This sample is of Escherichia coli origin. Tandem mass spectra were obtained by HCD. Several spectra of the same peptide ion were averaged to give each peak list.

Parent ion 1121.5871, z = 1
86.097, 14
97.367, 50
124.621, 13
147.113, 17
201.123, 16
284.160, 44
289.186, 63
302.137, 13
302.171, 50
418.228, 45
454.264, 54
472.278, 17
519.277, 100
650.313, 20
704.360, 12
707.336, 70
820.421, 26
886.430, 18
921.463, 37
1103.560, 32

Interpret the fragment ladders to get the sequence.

Precursor m/z 1121.5871, charge 1+, neutral mass 1120.580 Da.

With water plus a proton (19.018) as the starting point, the y ladder from the C-terminus reads:
y1 147.113: +128.095 = K
y3 289.186: +142.073 = a gap consistent with A + A
y4 418.228: +129.042 = E
y5 519.277: +101.049 = T
y6 650.313: +131.036 = M
y7 707.336: +57.023 = G
y8 820.421: +113.085 = L/I
y9 921.463: +101.042 = T
Delta (MH+ - last y): 200.12 = maybe L/I + S, or T + V; order not shown

The b-ion series, read from the N-terminus, with a start of 1.007 (one proton):
b2 201.123: +200.116 = maybe L/I + S, or T + V; order not shown
b3 302.171: +101.048 = T
b5 472.278: +170.107 = maybe A + V, or G + L/I; order not shown
b7 704.360: +232.082 = maybe M + T; order not shown

These singly charged ions give only part of the sequence: <200.116>TLGMTE<142.073>K. Read L as L or I.

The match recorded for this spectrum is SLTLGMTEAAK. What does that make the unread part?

SL weighs 200.116, for the gap of 200.116.
AA weighs 142.074, for the gap of 142.073.
Whole peptide: calculated 1120.580 Da, measured 1120.580.

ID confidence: 0.99
Fragment annotation:
| m/z | ion |
|---|---|
| 519.277 | y5 |
| 707.336 | y7 |
| 289.186 | y3 |
| 454.264 | b5-H2O |
| 302.171 | b3 |
| 418.228 | y4 |
| 921.463 | y9 |
| 1103.560 | precursor-H2O |
| 820.421 | y8 |
| 650.313 | y6 |
| 886.430 | b9-H2O |
| 147.113 | y1 |
| 472.278 | b5 |
| 201.123 | b2 |
| 86.097 | imm(L/I) |
| 302.137 | TEA internal |
| 704.360 | b7 |